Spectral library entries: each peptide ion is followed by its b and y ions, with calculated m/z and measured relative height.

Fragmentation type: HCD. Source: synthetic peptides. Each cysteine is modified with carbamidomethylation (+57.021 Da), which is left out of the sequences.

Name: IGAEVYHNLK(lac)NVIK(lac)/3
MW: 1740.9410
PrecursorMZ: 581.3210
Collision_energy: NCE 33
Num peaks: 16
110.071 95 y1^2+
171.113 372 b2
242.150 72 b3
545.329 30 y4
555.319 327 y8^2+
636.851 229 y9^2+
686.385 149 y10^2+
745.445 148 y5
750.906 93 y11^2+
786.425 208 y12^2+
814.936 999 y13^2+
858.529 115 y6
884.426 119 b8
972.572 407 y7
1109.631 398 y8
1272.695 196 y9

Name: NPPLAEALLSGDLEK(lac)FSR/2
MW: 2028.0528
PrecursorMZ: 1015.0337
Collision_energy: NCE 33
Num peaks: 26
175.119 174 y1
212.103 145 b2
262.151 75 y2
309.156 202 b3
409.219 83 y3
422.240 112 b4
493.277 89 b5
609.336 219 y4
622.320 41 b6
693.357 74 b7
738.378 70 y5
806.441 85 b8
851.462 513 y6
909.486 19 y16^2+
919.525 34 b9
958.012 430 y17^2+
966.489 84 y7
1023.511 442 y8
1110.543 999 y9
1223.627 879 y10
1336.711 525 y11
1407.748 537 y12
1536.790 396 y13
1607.828 412 y14
1720.912 132 y15
1817.964 436 y16

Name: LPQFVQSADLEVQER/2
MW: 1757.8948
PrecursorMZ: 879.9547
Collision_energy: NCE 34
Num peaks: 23
175.119 304 y1
211.144 130 b2
304.162 72 y2
339.203 165 b3
432.220 116 y3
486.271 263 b4
531.289 217 y4
585.340 105 b5
660.331 114 y5
713.398 38 b6
773.415 513 y6
800.430 15 b7
823.413 165 y14^2+
871.467 17 b8
888.442 216 y7
959.479 361 y8
986.494 26 b9
1046.511 946 y9
1174.570 874 y10
1273.638 999 y11
1420.707 685 y12
1548.765 233 y13
1645.818 27 y14

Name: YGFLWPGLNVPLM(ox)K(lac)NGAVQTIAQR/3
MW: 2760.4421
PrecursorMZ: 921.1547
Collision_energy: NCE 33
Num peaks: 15
175.119 864 y1
221.092 230 b2
303.178 307 y2
368.160 999 b3
374.215 645 y3
588.346 426 y5
667.324 232 b5
716.405 867 y6
807.935 577 y14^2+
815.473 655 y7
886.510 286 y8
943.532 969 y9
1057.575 705 y10
1257.691 498 y11
1614.863 424 y14

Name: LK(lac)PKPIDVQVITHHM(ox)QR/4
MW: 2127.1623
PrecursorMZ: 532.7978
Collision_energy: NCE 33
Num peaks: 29
175.119 301 y1
294.140 63 y4^2+
303.178 61 y2
314.207 446 b2
318.708 47 b5^2+
362.669 77 y5^2+
413.193 149 y6^2+
432.763 51 b7^2+
450.213 126 y3
469.735 133 y7^2+
519.269 178 y8^2+
530.612 171 y13^3+
573.310 39 y14^3+
583.298 204 y9^2+
587.272 270 y4
605.661 43 y15^3+
632.833 141 y10^2+
672.367 32 y16^3+
690.346 204 y11^2+
724.331 158 y5
746.888 86 y12^2+
795.414 999 y13^2+
825.378 240 y6
859.462 43 y14^2+
864.519 130 b7
938.463 153 y7
963.587 66 b8
1037.531 88 y8
1165.589 44 y9

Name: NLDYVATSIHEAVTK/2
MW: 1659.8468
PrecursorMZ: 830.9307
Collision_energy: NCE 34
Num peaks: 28
147.113 156 y1
228.134 999 b2
248.160 146 y2
343.161 704 b3
347.229 64 y3
418.266 122 y4
493.269 21 y9^2+
506.225 213 b4
528.788 28 y10^2+
547.309 131 y5
578.322 16 y11^2+
605.293 73 b5
659.854 25 y12^2+
676.330 24 b6
684.367 284 y6
717.367 41 y13^2+
777.378 22 b7
797.452 97 y7
884.484 205 y8
985.531 348 y9
1056.568 830 y10
1114.553 23 b10
1155.637 365 y11
1243.595 34 b11
1314.632 41 b12
1318.700 207 y12
1413.701 39 b13
1433.727 263 y13

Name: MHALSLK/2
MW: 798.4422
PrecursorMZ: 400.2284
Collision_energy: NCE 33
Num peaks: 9
147.113 999 y1
260.197 229 y2
269.107 955 b2
334.708 423 y6^2+
340.144 302 b3
347.229 351 y3
460.313 110 y4
531.350 416 y5
668.409 115 y6

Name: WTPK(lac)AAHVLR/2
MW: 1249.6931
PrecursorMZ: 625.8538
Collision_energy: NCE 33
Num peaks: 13
175.119 231 y1
288.134 99 b2
288.203 85 y2
387.271 25 y3
433.764 30 y7^2+
482.290 999 y8^2+
524.330 55 y4
532.814 72 y9^2+
595.367 99 y5
666.405 312 y6
866.521 109 y7
963.573 904 y8
1064.621 29 y9

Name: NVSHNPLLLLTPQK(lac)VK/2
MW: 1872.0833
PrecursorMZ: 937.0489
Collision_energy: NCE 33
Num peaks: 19
147.113 221 y1
214.119 194 b2
246.181 74 y2
438.210 295 b4
446.297 176 y3
552.253 594 b5
671.409 877 y5
762.389 137 b7
772.456 353 y6
875.473 183 b8
885.540 213 y7
988.557 136 b9
998.624 305 y8
1101.641 149 b10
1111.708 225 y9
1202.689 129 b11
1224.793 96 y10
1321.845 999 y11
1435.888 246 y12

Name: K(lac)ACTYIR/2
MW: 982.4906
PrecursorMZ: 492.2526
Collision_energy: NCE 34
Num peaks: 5
175.119 862 y1
272.160 517 b2
288.203 257 y2
451.266 448 y3
552.314 999 y4

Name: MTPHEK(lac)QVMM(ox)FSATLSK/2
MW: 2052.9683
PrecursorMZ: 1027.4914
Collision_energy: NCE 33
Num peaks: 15
147.113 420 y1
233.095 183 b2
234.145 999 y2
347.229 528 y3
448.277 620 y4
467.207 274 b4
519.314 296 y5
596.250 268 b5
606.346 379 y6
753.414 231 y7
796.366 457 b6
911.447 477 y15^2+
924.424 362 b7
1023.493 380 b8
1154.533 249 b9

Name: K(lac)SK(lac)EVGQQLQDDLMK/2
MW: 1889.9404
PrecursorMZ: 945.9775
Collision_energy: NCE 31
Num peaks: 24
147.113 999 y1
278.153 769 y2
288.155 420 b2
391.237 160 y3
488.271 189 b3
506.264 222 y4
515.264 198 b8^2+
617.314 785 b4
621.291 285 y5
702.345 426 y12^2+
716.383 448 b5
749.350 547 y6
750.862 174 b12^2+
773.404 354 b6
845.919 26 y14^2+
862.434 400 y7
990.492 334 y8
1029.521 42 b8
1142.605 56 b9
1175.573 867 y10
1274.641 403 y11
1385.691 59 b11
1403.683 192 y12
1603.800 81 y13

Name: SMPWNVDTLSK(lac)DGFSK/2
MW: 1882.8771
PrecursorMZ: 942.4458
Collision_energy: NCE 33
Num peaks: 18
147.113 238 y1
219.080 158 b2
234.145 228 y2
316.133 77 b3
381.213 155 y3
438.235 650 y4
553.262 380 y5
753.378 245 y6
833.410 293 y14^2+
840.410 579 y7
953.494 286 y8
1054.542 523 y9
1131.514 43 b10
1169.568 999 y10
1268.637 436 y11
1382.680 829 y12
1568.759 225 y13
1665.812 130 y14